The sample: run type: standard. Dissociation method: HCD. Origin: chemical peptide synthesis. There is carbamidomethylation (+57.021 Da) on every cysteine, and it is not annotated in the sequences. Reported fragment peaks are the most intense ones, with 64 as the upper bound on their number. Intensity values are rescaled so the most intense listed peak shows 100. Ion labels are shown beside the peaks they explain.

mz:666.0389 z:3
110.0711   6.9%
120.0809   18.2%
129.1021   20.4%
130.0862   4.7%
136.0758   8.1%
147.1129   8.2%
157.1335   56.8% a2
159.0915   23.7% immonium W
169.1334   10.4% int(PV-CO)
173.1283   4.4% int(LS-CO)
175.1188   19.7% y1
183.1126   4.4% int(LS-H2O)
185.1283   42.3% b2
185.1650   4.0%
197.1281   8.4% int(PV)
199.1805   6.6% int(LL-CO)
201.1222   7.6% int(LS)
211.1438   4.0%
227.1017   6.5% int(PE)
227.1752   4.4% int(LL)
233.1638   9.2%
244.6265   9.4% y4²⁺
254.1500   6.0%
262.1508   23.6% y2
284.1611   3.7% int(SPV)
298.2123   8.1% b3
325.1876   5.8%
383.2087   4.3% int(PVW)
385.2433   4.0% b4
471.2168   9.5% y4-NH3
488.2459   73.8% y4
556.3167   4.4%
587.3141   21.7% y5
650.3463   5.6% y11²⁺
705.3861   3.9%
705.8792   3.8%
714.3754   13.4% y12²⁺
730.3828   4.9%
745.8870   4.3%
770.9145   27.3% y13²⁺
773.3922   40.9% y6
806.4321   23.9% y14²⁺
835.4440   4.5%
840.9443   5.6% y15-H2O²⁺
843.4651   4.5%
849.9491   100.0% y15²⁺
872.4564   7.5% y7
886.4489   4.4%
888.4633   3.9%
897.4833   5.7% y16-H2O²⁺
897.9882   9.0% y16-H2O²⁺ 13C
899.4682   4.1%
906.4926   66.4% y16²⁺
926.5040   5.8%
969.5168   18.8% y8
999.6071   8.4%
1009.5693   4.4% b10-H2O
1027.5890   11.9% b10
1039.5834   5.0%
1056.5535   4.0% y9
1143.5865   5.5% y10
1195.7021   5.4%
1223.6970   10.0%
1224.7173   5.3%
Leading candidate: ALLSALQRSSPVWVPESR
Assignment confidence: near certain, 99%
Could also be: none in contention
Formula: C89H146N26O26; Mass error: +2.4 ppm; Matched intensity: 80%; Backbone bonds with an ion: 15 of 17; Order not fixed by the main ion series: A1-L2, P15-E16